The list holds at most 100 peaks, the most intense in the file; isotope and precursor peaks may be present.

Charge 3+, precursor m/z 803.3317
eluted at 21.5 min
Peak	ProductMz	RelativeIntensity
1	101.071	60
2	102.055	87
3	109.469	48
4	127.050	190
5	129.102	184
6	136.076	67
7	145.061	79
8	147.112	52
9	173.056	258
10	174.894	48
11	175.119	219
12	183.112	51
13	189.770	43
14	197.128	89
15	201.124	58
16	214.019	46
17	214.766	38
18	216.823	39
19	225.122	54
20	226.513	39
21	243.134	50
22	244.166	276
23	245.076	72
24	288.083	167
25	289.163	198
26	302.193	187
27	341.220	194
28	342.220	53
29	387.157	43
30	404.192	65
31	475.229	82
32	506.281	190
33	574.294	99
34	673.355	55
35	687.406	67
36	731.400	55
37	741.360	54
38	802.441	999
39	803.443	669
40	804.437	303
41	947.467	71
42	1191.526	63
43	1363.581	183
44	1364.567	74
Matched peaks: y1 +K (147.112) | y2 +P (244.166) | y6 (731.400) | y8 +SE (947.467) | y10 +DE (1191.526) | y12 +GD (1363.581) | b2 +GD (173.056) | b3 +D (288.083) | y1-H2O (129.102) | a2 (145.061) | imm. E (102.055)
Possible identities: {"GDDGDDEIEVGDDESETEEKPK": "90%"}
Modified residues: none | Precursor error: +2.6 ppm | Matched intensity: 25% | Backbone bonds with an ion: 8 of 21 | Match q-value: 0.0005 | Protein's organism: Phaeodactylum tricornutum | Neutral mass: 2406.973 Da | Residues whose order the peaks leave open: G1-D2, G4-V10, G11-D12, D13-E14, S15-E16, T17-K20

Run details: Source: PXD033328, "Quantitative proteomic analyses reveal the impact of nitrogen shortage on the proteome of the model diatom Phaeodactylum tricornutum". Sample species: Phaeodactylum tricornutum. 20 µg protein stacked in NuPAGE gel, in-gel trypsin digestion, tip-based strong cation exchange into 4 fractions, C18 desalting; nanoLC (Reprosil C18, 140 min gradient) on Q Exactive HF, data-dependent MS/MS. Sample details: strain: Pt1 CCMP2561; material: cells; time: 7 days. The digestion used trypsin. MS2 spectra: HCD, acquired on Q Exactive HF.